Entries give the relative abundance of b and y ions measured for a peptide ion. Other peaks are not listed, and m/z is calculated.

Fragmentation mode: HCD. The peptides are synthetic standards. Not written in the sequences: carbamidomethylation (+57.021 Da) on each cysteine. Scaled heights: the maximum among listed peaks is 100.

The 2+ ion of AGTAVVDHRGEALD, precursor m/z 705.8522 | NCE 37
797.390/100 <y7>
1011.485/54 <y9>
230.114/35 <b3>
912.417/35 <y8>
301.151/33 <b4>
1110.554/26 <y10>
547.273/16 <b11²⁺>
1181.591/13 <y11>
660.331/11 <y6>
400.219/10 <b5>
582.791/8 <b12²⁺>
129.066/4 <b2>
506.246/4 <y9²⁺>
591.299/4 <y11²⁺>
751.373/4 <b8>
1093.538/4 <b11>
247.129/3 <y2>
555.781/3 <y10²⁺>
134.045/2 <y1>
456.712/2 <y8²⁺>
639.333/2 <b13²⁺>

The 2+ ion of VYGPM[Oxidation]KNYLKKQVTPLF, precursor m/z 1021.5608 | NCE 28
376.223/100 <y3>
833.953/72 <b14²⁺>
477.271/36 <y4>
939.021/33 <b16²⁺>
890.495/29 <y15²⁺>
783.429/17 <b13²⁺>
279.170/14 <y2>
832.493/14 <y7>
861.984/12 <y14²⁺>
1666.899/10 <b14>
733.895/9 <b12²⁺>
882.479/9 <b15²⁺>
972.027/9 <y16²⁺>
1082.534/9 <b9>
1350.778/9 <y11>
960.588/8 <y8>
1565.851/8 <b13>
1210.629/6 <b10>
692.344/5 <b6>
704.398/5 <y6>
1073.672/5 <y9>
1338.724/5 <b11>
263.139/4 <b2>
320.160/4 <b3>
969.450/4 <b8>
1236.735/4 <y10>
166.086/3 <y1>
564.249/3 <b5>
669.866/3 <b11²⁺>
806.387/3 <b7>
1466.782/3 <b12>
1478.873/3 <y12>

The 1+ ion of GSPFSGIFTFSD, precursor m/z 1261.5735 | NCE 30
389.182/100 <b4>
646.320/49 <b7>
533.235/40 <b6>
368.145/29 <y3>
793.388/28 <b8>
1117.520/26 <y10>
616.261/20 <y5>
894.436/17 <b9>
476.214/15 <b5>
221.077/13 <y2>
1041.504/12 <b10>
729.345/11 <y6>
242.114/8 <b3>
469.193/7 <y4>
873.399/7 <y8>
145.061/4 <b2>

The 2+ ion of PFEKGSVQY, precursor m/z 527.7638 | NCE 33
182.081/100 <y1>
745.388/62 <b7>
374.171/57 <b3>
957.468/55 <y8>
245.128/50 <b2>
810.399/47 <y7>
646.320/34 <b6>
873.446/32 <b8>
502.266/30 <b4>
373.198/24 <b7²⁺>
437.227/24 <b8²⁺>
310.140/22 <y2>
559.287/19 <b5>
681.357/19 <y6>
496.240/7 <y4>
323.663/4 <b6²⁺>
409.208/4 <y3>
553.262/3 <y5>

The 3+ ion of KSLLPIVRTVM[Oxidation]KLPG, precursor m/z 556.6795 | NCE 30
173.092/100 <y2>
748.473/26 <b13²⁺>
691.931/15 <b12²⁺>
613.868/11 <y11²⁺>
442.302/10 <b4>
286.176/7 <y3>
770.468/7 <y14²⁺>
627.884/6 <b11²⁺>
670.410/5 <y12²⁺>
216.134/4 <b2>
726.952/4 <y13²⁺>
329.218/3 <b3>
652.439/3 <b6>
554.366/1 <b10²⁺>
1226.729/1 <y11>
1254.760/1 <b11>

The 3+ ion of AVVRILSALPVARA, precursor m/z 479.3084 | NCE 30
513.314/100 <y5>
810.520/49 <b8>
257.161/38 <y5²⁺>
923.604/14 <b9>
416.262/12 <y4>
317.193/8 <y3>
633.406/7 <y12²⁺>
739.482/7 <b7>
171.113/2 <b2>
313.703/2 <y6²⁺>
626.398/2 <y6>
652.450/2 <b6>
697.436/2 <y7>
426.282/1 <b4>
539.366/1 <b5>
784.468/1 <y8>